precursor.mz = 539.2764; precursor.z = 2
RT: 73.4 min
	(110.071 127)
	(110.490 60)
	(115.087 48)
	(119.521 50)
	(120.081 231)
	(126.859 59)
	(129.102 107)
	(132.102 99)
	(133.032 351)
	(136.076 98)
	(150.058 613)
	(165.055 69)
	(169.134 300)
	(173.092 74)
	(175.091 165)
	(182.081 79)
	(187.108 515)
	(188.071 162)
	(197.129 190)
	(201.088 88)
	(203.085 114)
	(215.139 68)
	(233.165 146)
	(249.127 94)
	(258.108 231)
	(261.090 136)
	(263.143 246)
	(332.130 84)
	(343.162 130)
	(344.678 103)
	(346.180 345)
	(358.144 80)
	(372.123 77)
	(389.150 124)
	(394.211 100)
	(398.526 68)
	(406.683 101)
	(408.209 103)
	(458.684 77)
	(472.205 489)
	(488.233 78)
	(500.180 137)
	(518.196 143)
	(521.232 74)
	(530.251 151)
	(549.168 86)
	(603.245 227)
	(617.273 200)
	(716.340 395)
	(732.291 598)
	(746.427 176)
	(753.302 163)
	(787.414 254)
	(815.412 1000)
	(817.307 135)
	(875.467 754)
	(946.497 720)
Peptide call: MAEERVVML (prob. 99%)
Molecular formula: C45H80N12O14S2 | Theoretical neutral mass: 1076.5358 Da | Precursor error: +2.2 ppm | Intensity explained: 37% | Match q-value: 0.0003 | Taxon: Homo sapiens | Observed mass: 1076.538 Da | Order not fixed by the main ion series: E4-R5
Peak identities:
132.10  y1
263.14  y2
746.43  y6
875.47  y7
946.50  y8
203.09  b2
332.13  b3
617.27  b5
716.34  b6
815.41  b7
408.21  b7^2
175.09  a2
787.41  a7
Probable second peptide in the scan: DVQEMEPVM/2 at m/z 539.23, with y1 150.06, y2 249.13, b3 343.16, y3 346.18, b4 472.21, b5 603.25, b6 732.29

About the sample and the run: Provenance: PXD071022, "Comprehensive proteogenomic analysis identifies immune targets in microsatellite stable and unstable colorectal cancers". Species sampled: Homo sapiens. Sample details: material: primary tumor tissue (rectum); clinical group: rectum adenocarcinoma; extract: HLA class I peptides (W6/32 immunoprecipitation). Take into account that no protease digestion was applied to these peptides. The data come from Orbitrap Ascend.